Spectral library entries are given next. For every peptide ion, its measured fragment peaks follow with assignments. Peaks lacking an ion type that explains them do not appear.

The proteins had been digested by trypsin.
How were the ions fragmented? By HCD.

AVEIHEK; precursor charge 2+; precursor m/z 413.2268
72.080 18 imm(V)
86.096 5 imm(L/I)
110.069 8 imm(H)
129.102 7 y1-H2O
130.085 3 y1-NH3
143.117 100 a2
147.113 5 y1
171.112 31 b2
249.096 6 internal HE-H2O
251.151 6 internal IH
258.144 6 y2-H2O
267.108 18 internal HE
276.155 9 y2
300.158 4 b3
319.168 6 y5-H2O 2+
362.180 12 internal EIH-H2O
377.706 8 y6 2+
380.192 27 internal EIH
395.205 10 y3-H2O
509.237 12 internal EIHE
526.297 21 y4
637.330 16 y5-H2O
655.340 62 y5
754.399 5 y6
Probability: 98%